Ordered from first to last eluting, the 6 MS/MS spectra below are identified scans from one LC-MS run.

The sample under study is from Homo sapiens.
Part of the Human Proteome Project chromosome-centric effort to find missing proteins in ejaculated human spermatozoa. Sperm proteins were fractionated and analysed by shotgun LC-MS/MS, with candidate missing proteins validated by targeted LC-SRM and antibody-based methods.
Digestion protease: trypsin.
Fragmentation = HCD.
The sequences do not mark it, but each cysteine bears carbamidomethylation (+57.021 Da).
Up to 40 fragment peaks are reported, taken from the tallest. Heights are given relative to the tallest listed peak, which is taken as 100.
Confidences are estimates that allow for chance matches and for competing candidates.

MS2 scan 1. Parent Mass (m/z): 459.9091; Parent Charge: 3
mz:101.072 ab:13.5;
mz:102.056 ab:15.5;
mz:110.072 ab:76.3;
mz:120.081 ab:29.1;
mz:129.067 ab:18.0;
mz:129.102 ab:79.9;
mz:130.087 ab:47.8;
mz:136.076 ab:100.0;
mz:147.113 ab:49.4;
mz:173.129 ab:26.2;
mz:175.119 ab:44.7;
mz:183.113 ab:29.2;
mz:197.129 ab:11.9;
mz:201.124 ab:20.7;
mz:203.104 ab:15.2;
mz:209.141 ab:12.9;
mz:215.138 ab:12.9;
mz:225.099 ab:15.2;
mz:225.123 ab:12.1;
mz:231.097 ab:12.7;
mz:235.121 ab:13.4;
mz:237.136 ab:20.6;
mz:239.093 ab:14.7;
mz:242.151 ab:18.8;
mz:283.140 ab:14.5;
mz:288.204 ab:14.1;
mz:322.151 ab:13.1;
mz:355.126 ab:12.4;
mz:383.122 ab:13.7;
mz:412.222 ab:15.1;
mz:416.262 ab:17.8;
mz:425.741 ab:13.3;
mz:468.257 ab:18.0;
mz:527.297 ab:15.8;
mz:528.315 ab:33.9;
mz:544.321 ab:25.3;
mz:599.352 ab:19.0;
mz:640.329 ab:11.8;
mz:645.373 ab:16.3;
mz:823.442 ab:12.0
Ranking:
1. [Acetyl]-NLDGISHAPNAVK: 90%
Monoisotopic mass: 1376.7048 Da
Precursor error: +0.5 ppm
Protein's organism: Homo sapiens
Stretches of unproven order: N1-I5, S6-H7, P9-V12
Peak assignments:
mz:101.072 ab:13.5 <?>;
mz:102.056 ab:15.5 <?>;
mz:110.072 ab:76.3 <imm(H)>;
mz:120.081 ab:29.1 <?>;
mz:129.067 ab:18.0 <a1>;
mz:129.102 ab:79.9 <y1-H2O>;
mz:130.087 ab:47.8 <y1-NH3>;
mz:136.076 ab:100.0 <?>;
mz:147.113 ab:49.4 <y1>;
mz:173.129 ab:26.2 <?>;
mz:175.119 ab:44.7 <?>;
mz:183.113 ab:29.2 <?>;
mz:197.129 ab:11.9 <?>;
mz:201.124 ab:20.7 <?>;
mz:203.104 ab:15.2 <?>;
mz:209.141 ab:12.9 <?>;
mz:215.138 ab:12.9 <?>;
mz:225.099 ab:15.2 <?>;
mz:225.123 ab:12.1 <?>;
mz:231.097 ab:12.7 <?>;
mz:235.121 ab:13.4 <?>;
mz:237.136 ab:20.6 <?>;
mz:239.093 ab:14.7 <?>;
mz:242.151 ab:18.8 <a2>;
mz:283.140 ab:14.5 <internal APN>;
mz:288.204 ab:14.1 <?>;
mz:322.151 ab:13.1 <?>;
mz:355.126 ab:12.4 <?>;
mz:383.122 ab:13.7 <?>;
mz:412.222 ab:15.1 <y8++>;
mz:416.262 ab:17.8 <?>;
mz:425.741 ab:13.3 <?>;
mz:468.257 ab:18.0 <?>;
mz:527.297 ab:15.8 <?>;
mz:528.315 ab:33.9 <y5>;
mz:544.321 ab:25.3 <?>;
mz:599.352 ab:19.0 <y6>;
mz:640.329 ab:11.8 <?>;
mz:645.373 ab:16.3 <?>;
mz:823.442 ab:12.0 <y8>

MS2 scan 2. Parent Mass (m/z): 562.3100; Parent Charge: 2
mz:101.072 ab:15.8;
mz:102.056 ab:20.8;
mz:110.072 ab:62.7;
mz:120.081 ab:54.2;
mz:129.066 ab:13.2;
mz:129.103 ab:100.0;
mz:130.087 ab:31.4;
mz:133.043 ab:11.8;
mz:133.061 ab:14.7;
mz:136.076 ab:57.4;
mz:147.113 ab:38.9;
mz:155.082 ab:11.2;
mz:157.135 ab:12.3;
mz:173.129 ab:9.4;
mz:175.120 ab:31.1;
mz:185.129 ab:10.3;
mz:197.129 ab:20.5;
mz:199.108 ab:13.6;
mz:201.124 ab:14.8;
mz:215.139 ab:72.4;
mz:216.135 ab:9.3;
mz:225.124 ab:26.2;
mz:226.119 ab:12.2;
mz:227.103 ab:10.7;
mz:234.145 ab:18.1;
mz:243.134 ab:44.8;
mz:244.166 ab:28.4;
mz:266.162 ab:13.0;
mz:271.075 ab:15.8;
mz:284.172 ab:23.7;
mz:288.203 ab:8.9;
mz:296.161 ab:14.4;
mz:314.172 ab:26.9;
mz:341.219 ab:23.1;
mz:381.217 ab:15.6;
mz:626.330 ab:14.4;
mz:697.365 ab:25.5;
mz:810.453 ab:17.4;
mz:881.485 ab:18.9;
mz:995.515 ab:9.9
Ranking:
1. [Acetyl]-SLALAAAAEHK: 99%
Monoisotopic mass: 1122.6033 Da
Precursor error: +1.9 ppm
Protein's organism: Homo sapiens
Stretches of unproven order: S1-L2, A6-E9
Peak assignments:
mz:101.072 ab:15.8 <?>;
mz:102.056 ab:20.8 <a1>;
mz:110.072 ab:62.7 <imm(H)>;
mz:120.081 ab:54.2 <?>;
mz:129.066 ab:13.2 <?>;
mz:129.103 ab:100.0 <y1-H2O>;
mz:130.087 ab:31.4 <y1-NH3>;
mz:133.043 ab:11.8 <?>;
mz:133.061 ab:14.7 <?>;
mz:136.076 ab:57.4 <?>;
mz:147.113 ab:38.9 <y1>;
mz:155.082 ab:11.2 <?>;
mz:157.135 ab:12.3 <internal LA-CO>;
mz:173.129 ab:9.4 <?>;
mz:175.120 ab:31.1 <?>;
mz:185.129 ab:10.3 <internal LA>;
mz:197.129 ab:20.5 <?>;
mz:199.108 ab:13.6 <?>;
mz:201.124 ab:14.8 <?>;
mz:215.139 ab:72.4 <a2>;
mz:216.135 ab:9.3 <?>;
mz:225.124 ab:26.2 <b2-H2O>;
mz:226.119 ab:12.2 <?>;
mz:227.103 ab:10.7 <?>;
mz:234.145 ab:18.1 <?>;
mz:243.134 ab:44.8 <b2>;
mz:244.166 ab:28.4 <?>;
mz:266.162 ab:13.0 <y2-H2O>;
mz:271.075 ab:15.8 <?>;
mz:284.172 ab:23.7 <y2>;
mz:288.203 ab:8.9 <?>;
mz:296.161 ab:14.4 <b3-H2O>;
mz:314.172 ab:26.9 <b3>;
mz:341.219 ab:23.1 <?>;
mz:381.217 ab:15.6 <?>;
mz:626.330 ab:14.4 <y6>;
mz:697.365 ab:25.5 <y7>;
mz:810.453 ab:17.4 <y8>;
mz:881.485 ab:18.9 <y9>;
mz:995.515 ab:9.9 <?>

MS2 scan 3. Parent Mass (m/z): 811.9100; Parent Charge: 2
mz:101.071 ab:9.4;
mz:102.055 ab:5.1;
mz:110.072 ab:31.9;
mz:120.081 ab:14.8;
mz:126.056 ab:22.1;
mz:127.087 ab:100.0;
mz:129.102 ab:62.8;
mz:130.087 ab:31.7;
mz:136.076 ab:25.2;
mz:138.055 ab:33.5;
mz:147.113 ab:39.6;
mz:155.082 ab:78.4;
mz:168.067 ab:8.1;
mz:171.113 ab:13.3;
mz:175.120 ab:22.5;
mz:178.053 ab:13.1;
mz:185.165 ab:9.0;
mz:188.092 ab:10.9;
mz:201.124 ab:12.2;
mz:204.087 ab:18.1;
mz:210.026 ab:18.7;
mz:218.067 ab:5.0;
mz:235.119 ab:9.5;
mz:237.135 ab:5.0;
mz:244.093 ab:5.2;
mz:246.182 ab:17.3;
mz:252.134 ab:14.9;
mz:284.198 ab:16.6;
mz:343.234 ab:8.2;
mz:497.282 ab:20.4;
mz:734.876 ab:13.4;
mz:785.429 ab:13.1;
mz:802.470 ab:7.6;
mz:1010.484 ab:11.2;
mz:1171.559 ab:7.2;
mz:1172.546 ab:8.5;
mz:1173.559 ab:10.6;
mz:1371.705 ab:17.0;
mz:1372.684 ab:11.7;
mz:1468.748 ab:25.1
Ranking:
1. GPPPGHYDINESLVK: 90%
Monoisotopic mass: 1621.8100 Da
Precursor error: -2.8 ppm
Protein's organism: Homo sapiens
Stretches of unproven order: G1-P2, P4-D8, I9-L13
Peak assignments:
mz:101.071 ab:9.4 <?>;
mz:102.055 ab:5.1 <imm(E)>;
mz:110.072 ab:31.9 <imm(H)>;
mz:120.081 ab:14.8 <?>;
mz:126.056 ab:22.1 <?>;
mz:127.087 ab:100.0 <a2>;
mz:129.102 ab:62.8 <y1-H2O>;
mz:130.087 ab:31.7 <y1-NH3>;
mz:136.076 ab:25.2 <imm(Y)>;
mz:138.055 ab:33.5 <?>;
mz:147.113 ab:39.6 <y1>;
mz:155.082 ab:78.4 <b2>;
mz:168.067 ab:8.1 <?>;
mz:171.113 ab:13.3 <?>;
mz:175.120 ab:22.5 <?>;
mz:178.053 ab:13.1 <?>;
mz:185.165 ab:9.0 <?>;
mz:188.092 ab:10.9 <?>;
mz:201.124 ab:12.2 <internal SL>;
mz:204.087 ab:18.1 <?>;
mz:210.026 ab:18.7 <?>;
mz:218.067 ab:5.0 <?>;
mz:235.119 ab:9.5 <?>;
mz:237.135 ab:5.0 <?>;
mz:244.093 ab:5.2 <internal NE>;
mz:246.182 ab:17.3 <y2>;
mz:252.134 ab:14.9 <b3>;
mz:284.198 ab:16.6 <?>;
mz:343.234 ab:8.2 <?>;
mz:497.282 ab:20.4 <?>;
mz:734.876 ab:13.4 <y13++>;
mz:785.429 ab:13.1 <?>;
mz:802.470 ab:7.6 <y7>;
mz:1010.484 ab:11.2 <?>;
mz:1171.559 ab:7.2 <?>;
mz:1172.546 ab:8.5 <?>;
mz:1173.559 ab:10.6 <?>;
mz:1371.705 ab:17.0 <y12>;
mz:1372.684 ab:11.7 <?>;
mz:1468.748 ab:25.1 <y13>

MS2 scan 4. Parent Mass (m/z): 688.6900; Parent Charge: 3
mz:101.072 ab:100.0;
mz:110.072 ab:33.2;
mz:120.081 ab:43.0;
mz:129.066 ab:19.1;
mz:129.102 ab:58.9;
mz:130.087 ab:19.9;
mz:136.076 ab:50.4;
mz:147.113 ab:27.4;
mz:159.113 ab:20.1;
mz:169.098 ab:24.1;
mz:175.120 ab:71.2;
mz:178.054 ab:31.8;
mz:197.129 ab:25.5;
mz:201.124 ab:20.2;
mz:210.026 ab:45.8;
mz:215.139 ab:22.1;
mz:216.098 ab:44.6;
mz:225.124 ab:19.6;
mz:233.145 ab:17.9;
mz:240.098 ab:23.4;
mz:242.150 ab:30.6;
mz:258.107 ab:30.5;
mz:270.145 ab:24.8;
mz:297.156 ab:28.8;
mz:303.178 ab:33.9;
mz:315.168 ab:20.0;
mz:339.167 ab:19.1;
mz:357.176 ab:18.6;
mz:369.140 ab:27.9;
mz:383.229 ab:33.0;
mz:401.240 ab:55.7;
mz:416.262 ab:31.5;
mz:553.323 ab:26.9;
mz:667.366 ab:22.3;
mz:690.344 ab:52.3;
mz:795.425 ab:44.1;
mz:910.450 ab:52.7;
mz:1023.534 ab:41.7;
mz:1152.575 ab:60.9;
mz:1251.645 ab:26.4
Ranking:
1. VSQLQEQVELDQNHLQR: 99%
Monoisotopic mass: 2063.0396 Da
Precursor error: +4.2 ppm
Protein's organism: Homo sapiens
Stretches of unproven order: V1-Q3, L4-Q7
Peak assignments:
mz:101.072 ab:100.0 <imm(Q)>;
mz:110.072 ab:33.2 <imm(H)>;
mz:120.081 ab:43.0 <?>;
mz:129.066 ab:19.1 <?>;
mz:129.102 ab:58.9 <?>;
mz:130.087 ab:19.9 <?>;
mz:136.076 ab:50.4 <?>;
mz:147.113 ab:27.4 <?>;
mz:159.113 ab:20.1 <a2>;
mz:169.098 ab:24.1 <b2-H2O>;
mz:175.120 ab:71.2 <y1>;
mz:178.054 ab:31.8 <?>;
mz:197.129 ab:25.5 <?>;
mz:201.124 ab:20.2 <?>;
mz:210.026 ab:45.8 <?>;
mz:215.139 ab:22.1 <?>;
mz:216.098 ab:44.6 <internal SQ>;
mz:225.124 ab:19.6 <?>;
mz:233.145 ab:17.9 <?>;
mz:240.098 ab:23.4 <internal QE-H2O>;
mz:242.150 ab:30.6 <internal QL>;
mz:258.107 ab:30.5 <internal QE>;
mz:270.145 ab:24.8 <?>;
mz:297.156 ab:28.8 <b3-H2O>;
mz:303.178 ab:33.9 <y2>;
mz:315.168 ab:20.0 <b3>;
mz:339.167 ab:19.1 <internal EQV-H2O>;
mz:357.176 ab:18.6 <internal EQV>;
mz:369.140 ab:27.9 <?>;
mz:383.229 ab:33.0 <?>;
mz:401.240 ab:55.7 <?>;
mz:416.262 ab:31.5 <y3>;
mz:553.323 ab:26.9 <y4>;
mz:667.366 ab:22.3 <y5>;
mz:690.344 ab:52.3 <?>;
mz:795.425 ab:44.1 <y6>;
mz:910.450 ab:52.7 <y7>;
mz:1023.534 ab:41.7 <y8>;
mz:1152.575 ab:60.9 <y9>;
mz:1251.645 ab:26.4 <y10>

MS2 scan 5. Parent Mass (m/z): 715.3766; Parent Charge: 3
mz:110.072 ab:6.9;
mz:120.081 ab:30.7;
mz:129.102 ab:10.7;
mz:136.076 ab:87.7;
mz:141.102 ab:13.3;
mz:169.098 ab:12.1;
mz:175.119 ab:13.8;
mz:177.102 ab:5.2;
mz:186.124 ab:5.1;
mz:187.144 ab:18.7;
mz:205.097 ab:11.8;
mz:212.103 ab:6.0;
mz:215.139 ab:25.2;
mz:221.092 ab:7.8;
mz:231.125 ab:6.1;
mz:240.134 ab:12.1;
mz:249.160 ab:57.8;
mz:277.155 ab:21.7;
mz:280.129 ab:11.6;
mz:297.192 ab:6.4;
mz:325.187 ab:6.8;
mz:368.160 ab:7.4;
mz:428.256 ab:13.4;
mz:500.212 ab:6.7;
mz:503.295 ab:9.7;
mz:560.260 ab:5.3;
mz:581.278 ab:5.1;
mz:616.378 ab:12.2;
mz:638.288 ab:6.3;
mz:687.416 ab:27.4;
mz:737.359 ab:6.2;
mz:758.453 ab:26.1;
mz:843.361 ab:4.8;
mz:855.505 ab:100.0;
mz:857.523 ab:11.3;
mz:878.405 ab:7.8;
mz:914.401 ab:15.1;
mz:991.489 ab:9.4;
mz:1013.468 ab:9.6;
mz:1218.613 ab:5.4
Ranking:
1. YLFEGKHEDAVPAALQSLR: 90%
Monoisotopic mass: 2143.1062 Da
Precursor error: +0.8 ppm
Protein's organism: Homo sapiens
Stretches of unproven order: Y1-L2, F3-D9, A10-V11, Q16-L18
Peak assignments:
mz:110.072 ab:6.9 <imm(H)>;
mz:120.081 ab:30.7 <imm(F)>;
mz:129.102 ab:10.7 <?>;
mz:136.076 ab:87.7 <imm(Y)>;
mz:141.102 ab:13.3 <internal PA-CO>;
mz:169.098 ab:12.1 <internal PA>;
mz:175.119 ab:13.8 <y1>;
mz:177.102 ab:5.2 <?>;
mz:186.124 ab:5.1 <internal GK>;
mz:187.144 ab:18.7 <?>;
mz:205.097 ab:11.8 <?>;
mz:212.103 ab:6.0 <?>;
mz:215.139 ab:25.2 <?>;
mz:221.092 ab:7.8 <?>;
mz:231.125 ab:6.1 <?>;
mz:240.134 ab:12.1 <internal PAA>;
mz:249.160 ab:57.8 <a2>;
mz:277.155 ab:21.7 <b2>;
mz:280.129 ab:11.6 <?>;
mz:297.192 ab:6.4 <?>;
mz:325.187 ab:6.8 <?>;
mz:368.160 ab:7.4 <?>;
mz:428.256 ab:13.4 <y8++>;
mz:500.212 ab:6.7 <?>;
mz:503.295 ab:9.7 <y4>;
mz:560.260 ab:5.3 <b9++>;
mz:581.278 ab:5.1 <?>;
mz:616.378 ab:12.2 <y5>;
mz:638.288 ab:6.3 <?>;
mz:687.416 ab:27.4 <y6>;
mz:737.359 ab:6.2 <?>;
mz:758.453 ab:26.1 <y7>;
mz:843.361 ab:4.8 <?>;
mz:855.505 ab:100.0 <y8>;
mz:857.523 ab:11.3 <?>;
mz:878.405 ab:7.8 <?>;
mz:914.401 ab:15.1 <?>;
mz:991.489 ab:9.4 <?>;
mz:1013.468 ab:9.6 <?>;
mz:1218.613 ab:5.4 <?>

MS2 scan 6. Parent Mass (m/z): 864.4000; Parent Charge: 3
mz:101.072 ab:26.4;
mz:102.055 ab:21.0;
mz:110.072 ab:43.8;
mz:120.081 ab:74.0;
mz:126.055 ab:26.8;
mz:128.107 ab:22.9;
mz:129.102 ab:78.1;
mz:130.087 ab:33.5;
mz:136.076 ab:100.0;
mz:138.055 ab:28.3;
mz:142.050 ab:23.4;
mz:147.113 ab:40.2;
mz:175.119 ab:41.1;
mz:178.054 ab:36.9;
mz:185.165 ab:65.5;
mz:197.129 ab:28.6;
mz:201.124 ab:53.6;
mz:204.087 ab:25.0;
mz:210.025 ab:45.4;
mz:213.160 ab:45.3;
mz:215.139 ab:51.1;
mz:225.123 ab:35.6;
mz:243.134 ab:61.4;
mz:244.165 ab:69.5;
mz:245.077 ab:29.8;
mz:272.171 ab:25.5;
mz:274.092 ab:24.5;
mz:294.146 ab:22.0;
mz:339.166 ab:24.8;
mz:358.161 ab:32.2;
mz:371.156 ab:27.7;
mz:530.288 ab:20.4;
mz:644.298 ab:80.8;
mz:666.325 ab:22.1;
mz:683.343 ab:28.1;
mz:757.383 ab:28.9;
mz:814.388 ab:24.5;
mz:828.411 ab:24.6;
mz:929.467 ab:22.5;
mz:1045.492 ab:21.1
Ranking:
1. [Acetyl]-LSNEPGPPQAYYSTDTALPEEGGR: 90%
Monoisotopic mass: 2590.1823 Da
Precursor error: -1.6 ppm
Protein's organism: Homo sapiens
Stretches of unproven order: L1-S2, N3-D15, T16-A17, P19-G23
Peak assignments:
mz:101.072 ab:26.4 <imm(Q)>;
mz:102.055 ab:21.0 <imm(E)>;
mz:110.072 ab:43.8 <?>;
mz:120.081 ab:74.0 <?>;
mz:126.055 ab:26.8 <?>;
mz:128.107 ab:22.9 <a1>;
mz:129.102 ab:78.1 <?>;
mz:130.087 ab:33.5 <?>;
mz:136.076 ab:100.0 <imm(Y)>;
mz:138.055 ab:28.3 <?>;
mz:142.050 ab:23.4 <?>;
mz:147.113 ab:40.2 <?>;
mz:175.119 ab:41.1 <y1>;
mz:178.054 ab:36.9 <?>;
mz:185.165 ab:65.5 <?>;
mz:197.129 ab:28.6 <?>;
mz:201.124 ab:53.6 <?>;
mz:204.087 ab:25.0 <?>;
mz:210.025 ab:45.4 <?>;
mz:213.160 ab:45.3 <?>;
mz:215.139 ab:51.1 <a2>;
mz:225.123 ab:35.6 <b2-H2O>;
mz:243.134 ab:61.4 <b2>;
mz:244.165 ab:69.5 <?>;
mz:245.077 ab:29.8 <?>;
mz:272.171 ab:25.5 <?>;
mz:274.092 ab:24.5 <?>;
mz:294.146 ab:22.0 <?>;
mz:339.166 ab:24.8 <b3-H2O>;
mz:358.161 ab:32.2 <?>;
mz:371.156 ab:27.7 <?>;
mz:530.288 ab:20.4 <?>;
mz:644.298 ab:80.8 <y6>;
mz:666.325 ab:22.1 <?>;
mz:683.343 ab:28.1 <?>;
mz:757.383 ab:28.9 <y7>;
mz:814.388 ab:24.5 <?>;
mz:828.411 ab:24.6 <?>;
mz:929.467 ab:22.5 <y9>;
mz:1045.492 ab:21.1 <?>